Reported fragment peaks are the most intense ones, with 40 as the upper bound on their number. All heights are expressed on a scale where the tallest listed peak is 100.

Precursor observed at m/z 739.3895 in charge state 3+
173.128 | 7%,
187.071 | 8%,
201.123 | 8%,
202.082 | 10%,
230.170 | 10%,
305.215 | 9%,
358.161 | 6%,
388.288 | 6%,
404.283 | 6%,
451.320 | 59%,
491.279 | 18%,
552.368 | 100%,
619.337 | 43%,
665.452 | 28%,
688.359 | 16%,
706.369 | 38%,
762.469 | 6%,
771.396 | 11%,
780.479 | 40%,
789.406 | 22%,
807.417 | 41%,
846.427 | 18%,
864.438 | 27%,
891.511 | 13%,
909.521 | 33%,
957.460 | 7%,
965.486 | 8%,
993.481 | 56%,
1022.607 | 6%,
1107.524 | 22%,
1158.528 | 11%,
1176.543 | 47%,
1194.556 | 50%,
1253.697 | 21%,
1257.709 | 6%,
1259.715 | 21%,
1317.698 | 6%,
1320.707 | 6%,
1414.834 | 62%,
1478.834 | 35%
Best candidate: (tmtpro)-GEQSTGENSLEDLTK(tmtpro)
Confidence: 0.99
Calculated monoisotopic mass: 2215.1465 Da
Precursor error: +0.1 ppm
Share of listed intensity explained: 78%
Bond coverage: 13 of 14
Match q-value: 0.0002
Stretches of unproven order: G1-E2
Fragment assignments:
int(SL-CO) 173.128
int(GE) 187.071
int(SL) 201.123
int(NS) 202.082
intact tag 305.215
int(LED) 358.161
y1 451.320
b2 491.279
y2 552.368
b3 619.337
y3 665.452
b4-H2O 688.359
b4 706.369
y4-H2O 762.469
y4 780.479
b5-H2O 789.406
b5 807.417
b6-H2O 846.427
b6 864.438
y5-H2O 891.511
y5 909.521
a7 965.486
b7 993.481
y6 1022.607
b8 1107.524
b9-H2O 1176.543
b9 1194.556

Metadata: Organism of origin: Rattus norvegicus. Recorded for this sample: material: hippocampus; time: young adult (8 weeks old at start); tmt mix: ethanol gavage and water gavage rats; fraction: 12. Digestion was done with trypsin. MS/MS acquired on Q Exactive HF.